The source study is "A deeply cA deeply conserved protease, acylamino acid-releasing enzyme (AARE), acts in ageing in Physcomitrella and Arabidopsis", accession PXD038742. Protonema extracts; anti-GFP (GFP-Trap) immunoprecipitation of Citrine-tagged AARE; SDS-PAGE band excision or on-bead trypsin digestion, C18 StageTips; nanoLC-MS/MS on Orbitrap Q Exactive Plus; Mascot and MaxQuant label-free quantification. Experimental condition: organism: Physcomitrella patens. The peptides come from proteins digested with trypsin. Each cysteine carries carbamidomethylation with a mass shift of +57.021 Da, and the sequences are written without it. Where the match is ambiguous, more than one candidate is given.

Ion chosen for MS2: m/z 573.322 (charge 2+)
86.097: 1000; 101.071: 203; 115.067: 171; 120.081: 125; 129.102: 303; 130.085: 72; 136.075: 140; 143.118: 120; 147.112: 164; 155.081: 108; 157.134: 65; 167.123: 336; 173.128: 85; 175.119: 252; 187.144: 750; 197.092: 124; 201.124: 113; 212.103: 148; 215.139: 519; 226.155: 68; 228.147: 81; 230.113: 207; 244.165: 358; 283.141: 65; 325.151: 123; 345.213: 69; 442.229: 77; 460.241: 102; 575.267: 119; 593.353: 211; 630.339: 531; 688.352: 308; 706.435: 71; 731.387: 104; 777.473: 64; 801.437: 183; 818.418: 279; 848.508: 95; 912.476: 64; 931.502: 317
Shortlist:
  TLLSTPGMAVR [0.99]
PTMs: none | Elemental formula: C49H88N14O15S | Explained intensity: 49% | From protein: DNA-directed RNA polymerase subunit (LOC112291376, A0A2K1JG38) | Location: 558-568 | Observed mass: 1144.629 Da | Order taken from the database: T1-L2, P6-V10
Annotated peaks: 86.097 immonium L/I | 155.081 PG internal | 173.128 LS-CO internal | 175.119 y1 | 187.144 a2 | 201.124 LS internal | 215.139 b2 | 630.339 y6 | 731.387 y7 | 818.418 y8 | 931.502 y9